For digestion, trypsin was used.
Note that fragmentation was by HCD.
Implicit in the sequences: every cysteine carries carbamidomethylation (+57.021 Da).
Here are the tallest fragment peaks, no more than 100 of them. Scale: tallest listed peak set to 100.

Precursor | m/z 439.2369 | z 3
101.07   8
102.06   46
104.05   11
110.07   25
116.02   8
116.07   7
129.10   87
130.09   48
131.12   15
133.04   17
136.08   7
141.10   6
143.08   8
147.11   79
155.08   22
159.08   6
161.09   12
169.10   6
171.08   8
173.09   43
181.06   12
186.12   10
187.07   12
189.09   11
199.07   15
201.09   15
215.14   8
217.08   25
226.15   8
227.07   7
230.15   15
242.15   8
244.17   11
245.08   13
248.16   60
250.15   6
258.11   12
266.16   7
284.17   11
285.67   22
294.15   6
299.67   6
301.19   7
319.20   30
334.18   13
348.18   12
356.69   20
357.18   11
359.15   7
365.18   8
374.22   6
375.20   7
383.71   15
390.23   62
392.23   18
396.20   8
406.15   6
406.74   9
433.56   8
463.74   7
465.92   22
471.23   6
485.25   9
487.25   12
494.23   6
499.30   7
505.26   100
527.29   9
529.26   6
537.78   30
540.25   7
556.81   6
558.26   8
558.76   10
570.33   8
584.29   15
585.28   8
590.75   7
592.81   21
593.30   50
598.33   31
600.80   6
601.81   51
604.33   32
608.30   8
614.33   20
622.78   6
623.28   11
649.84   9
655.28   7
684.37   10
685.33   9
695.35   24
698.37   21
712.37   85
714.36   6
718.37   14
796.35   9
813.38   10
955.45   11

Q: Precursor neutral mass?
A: The expression (m/z − 1.00728) × 3 evaluates to 1314.689 Da.

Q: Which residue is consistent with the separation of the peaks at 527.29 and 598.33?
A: They sit 71.04 apart, and that matches alanine (A) (residue mass 71.04).

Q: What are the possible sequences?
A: LQREANVDAATK (confident, 99%)

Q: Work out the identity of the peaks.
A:
imm. Q: 101.07
imm. E: 102.06
y2-NH3^2+: 116.07
y1-H2O: 129.10
y1-NH3: 130.09
int. AA: 143.08
y1: 147.11
int. AT-H2O: 155.08
int. DA-CO: 159.08
int. AT: 173.09
int. DA: 187.07
int. EA: 201.09
y2-H2O: 230.15
b2: 242.15
y2: 248.16
int. DAA: 258.11
b5^2+: 299.67
y3-H2O: 301.19
y3: 319.20
b6-NH3^2+: 348.18
b6^2+: 356.69
int. DAAT: 359.15
y4: 390.23
precursor-NH3^3+: 433.56
b8^2+: 463.74
int. QREA: 485.25
y5-H2O: 487.25
a4: 499.30
y5: 505.26
b4: 527.29
y10-NH3^2+: 529.26
y10^2+: 537.78
a5: 570.33
y11-H2O^2+: 592.81
y11-NH3^2+: 593.30
b5: 598.33
y11^2+: 601.81
y6: 604.33
a6: 684.37
b6-NH3: 695.35
b6: 712.37
y7: 718.37